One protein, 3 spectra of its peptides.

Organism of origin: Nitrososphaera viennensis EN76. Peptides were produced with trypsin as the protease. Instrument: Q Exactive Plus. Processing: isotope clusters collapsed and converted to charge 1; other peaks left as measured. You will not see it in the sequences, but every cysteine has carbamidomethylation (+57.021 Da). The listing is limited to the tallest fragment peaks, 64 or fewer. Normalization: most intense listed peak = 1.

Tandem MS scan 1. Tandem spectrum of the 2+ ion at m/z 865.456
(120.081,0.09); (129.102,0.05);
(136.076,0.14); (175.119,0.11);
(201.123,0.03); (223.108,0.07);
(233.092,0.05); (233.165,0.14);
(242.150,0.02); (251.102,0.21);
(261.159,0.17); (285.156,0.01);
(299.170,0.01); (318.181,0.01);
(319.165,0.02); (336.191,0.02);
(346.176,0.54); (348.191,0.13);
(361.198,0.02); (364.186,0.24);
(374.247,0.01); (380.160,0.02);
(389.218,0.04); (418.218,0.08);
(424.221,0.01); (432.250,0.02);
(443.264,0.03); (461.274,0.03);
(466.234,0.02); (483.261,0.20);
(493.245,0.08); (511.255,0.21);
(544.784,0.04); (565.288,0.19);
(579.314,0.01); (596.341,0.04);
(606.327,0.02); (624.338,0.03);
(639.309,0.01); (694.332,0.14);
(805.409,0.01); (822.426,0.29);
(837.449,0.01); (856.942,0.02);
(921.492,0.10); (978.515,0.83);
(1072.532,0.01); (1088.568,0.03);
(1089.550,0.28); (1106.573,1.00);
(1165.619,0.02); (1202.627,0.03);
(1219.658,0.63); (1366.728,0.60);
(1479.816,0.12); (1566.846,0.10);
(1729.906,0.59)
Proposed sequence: YSIFIQGVKEFGWR
Confidence: near certain, 99%
Ions assigned: y1 +R = 175.12; y2 +W = 361.20; y3 +G = 418.22; y4 +F = 565.29; y5 +E = 694.33; y6 +K = 822.43; y7 +V = 921.49; y8 +G = 978.52; y9 +Q = 1106.57; y10 +I = 1219.66; y11 +F = 1366.73; y12 +I = 1479.82; y13 +S = 1566.85; b2 +YS = 251.10; b3 +I = 364.19; b4 +F = 511.26; b5 +I = 624.34; b10 = 1165.62; y9-H2O = 1088.57; y9-NH3 = 1089.55; y9-H2O 2+ = 544.78; y10-NH3 = 1202.63; b2-H2O = 233.09; b3-H2O = 346.18; b4-H2O = 493.25; b5-H2O = 606.33; a2 = 223.11; a3 = 336.19; a4 = 483.26; a5 = 596.34; precursor-NH3 2+ = 856.94; precursor = 1729.91; internal SI = 201.12; internal IF-CO = 233.17; internal IQ = 242.15; internal IF = 261.16; internal QGV = 285.16; internal IQG = 299.17; internal SIF = 348.19; internal IFI = 374.25; internal FIQ = 389.22; internal SIFI = 461.27; Imm-F = 120.08; Imm-Y = 136.08

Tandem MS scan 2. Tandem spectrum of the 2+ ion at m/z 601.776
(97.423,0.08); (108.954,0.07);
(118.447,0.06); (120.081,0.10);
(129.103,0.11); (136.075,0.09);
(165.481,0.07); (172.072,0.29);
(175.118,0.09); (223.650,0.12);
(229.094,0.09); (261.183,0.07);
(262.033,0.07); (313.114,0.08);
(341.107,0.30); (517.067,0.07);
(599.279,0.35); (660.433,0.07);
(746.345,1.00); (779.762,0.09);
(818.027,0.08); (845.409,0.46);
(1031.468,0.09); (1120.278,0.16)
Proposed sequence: GNGEVFSYSSR
Confidence: near certain, 99%
Ions assigned: y1 +R = 175.12; y5 = 599.28; y6 +F = 746.35; y7 +V = 845.41; y9 +GE = 1031.47; b2 +GN = 172.07; b3 +G = 229.09; b4-NH3 = 341.11; Imm-F = 120.08; Imm-Y = 136.08

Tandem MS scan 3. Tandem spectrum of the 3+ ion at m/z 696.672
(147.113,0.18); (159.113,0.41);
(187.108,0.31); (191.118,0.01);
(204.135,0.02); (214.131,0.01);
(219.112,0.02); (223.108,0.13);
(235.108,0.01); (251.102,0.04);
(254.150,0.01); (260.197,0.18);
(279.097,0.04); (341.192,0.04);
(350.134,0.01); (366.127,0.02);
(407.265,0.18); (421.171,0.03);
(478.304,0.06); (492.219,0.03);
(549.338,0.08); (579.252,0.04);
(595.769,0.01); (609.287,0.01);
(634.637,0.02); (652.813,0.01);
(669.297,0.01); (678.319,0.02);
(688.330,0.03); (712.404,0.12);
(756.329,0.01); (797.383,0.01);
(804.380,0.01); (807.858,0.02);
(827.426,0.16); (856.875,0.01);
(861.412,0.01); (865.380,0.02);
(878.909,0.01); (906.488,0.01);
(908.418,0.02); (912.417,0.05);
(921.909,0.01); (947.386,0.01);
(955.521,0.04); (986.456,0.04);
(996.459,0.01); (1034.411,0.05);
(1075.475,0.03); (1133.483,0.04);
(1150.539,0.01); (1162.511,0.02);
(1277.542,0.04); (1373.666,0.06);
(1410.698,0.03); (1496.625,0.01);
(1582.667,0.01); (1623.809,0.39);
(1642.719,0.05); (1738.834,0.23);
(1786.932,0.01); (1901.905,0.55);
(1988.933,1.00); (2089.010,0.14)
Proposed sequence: VSYDGRPENDKDYAAFLK
Confidence: near certain, 99%
Ions assigned: y1 +K = 147.11; y2 +L = 260.20; y3 +F = 407.27; y3 2+ = 204.14; y4 +A = 478.30; y5 +A = 549.34; y6 +Y = 712.40; y7 +D = 827.43; y8 +K = 955.52; y12 = 1410.70; y14 +GR = 1623.81; y15 +D = 1738.83; y16 +Y = 1901.91; y16 3+ = 634.64; y17 +S = 1988.93; b2 +VS = 187.11; b6 = 678.32; b10 = 1133.48; y15-NH3 2+ = 861.41; y17-NH3 2+ = 986.46; a2 = 159.11; internal AF-CO = 191.12; internal GR = 214.13; internal AF = 219.11; internal SY-CO = 223.11; internal YA = 235.11; internal SY = 251.10; internal YD = 279.10; internal DYA = 350.13; internal SYD = 366.13; internal DYAA = 421.17; internal YDGR = 492.22

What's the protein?
Putative CRISPR-associated protein Cas7 (cas7-2, A0A060HTS9).

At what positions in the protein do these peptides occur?
GNGEVFSYSSR (37-47), YSIFIQGVKEFGWR (52-65), VSYDGRPENDKDYAAFLK (183-200).

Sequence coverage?
Coverage = 43/347 residues = 12%.